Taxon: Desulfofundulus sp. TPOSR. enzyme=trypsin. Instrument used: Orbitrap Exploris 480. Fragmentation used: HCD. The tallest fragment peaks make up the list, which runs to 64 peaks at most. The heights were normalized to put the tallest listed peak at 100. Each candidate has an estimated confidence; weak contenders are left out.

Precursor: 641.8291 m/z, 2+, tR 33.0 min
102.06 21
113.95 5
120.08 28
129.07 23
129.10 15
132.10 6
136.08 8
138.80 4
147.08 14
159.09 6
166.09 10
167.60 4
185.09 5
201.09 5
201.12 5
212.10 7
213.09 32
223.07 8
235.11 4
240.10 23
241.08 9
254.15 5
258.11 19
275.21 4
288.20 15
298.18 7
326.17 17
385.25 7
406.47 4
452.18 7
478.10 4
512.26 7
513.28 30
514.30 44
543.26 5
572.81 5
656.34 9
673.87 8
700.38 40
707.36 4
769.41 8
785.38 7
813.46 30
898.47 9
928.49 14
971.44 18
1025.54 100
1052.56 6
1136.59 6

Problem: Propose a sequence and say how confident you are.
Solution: EQPDIWPELR
Confidence: 99%
Alternative assignments: none in contention

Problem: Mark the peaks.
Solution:
y2 288.20
y4 514.30
y5 700.38
y6 813.46
y7 928.49
y8 1025.54
y8++ 513.28
b2 258.11
y9-NH3 1136.59
b2-H2O 240.10
b2-NH3 241.08
b4-H2O 452.18
a1 102.06
PD-CO internal 185.09
PD internal 213.09
PDI internal 326.17
imm W 159.09

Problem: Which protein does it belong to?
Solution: Isoleucine--tRNA ligase (ileS, A0A1M6CHS0, Desulfofundulus thermosubterraneus), residues 540 to 549.

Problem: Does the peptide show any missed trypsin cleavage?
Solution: No, none.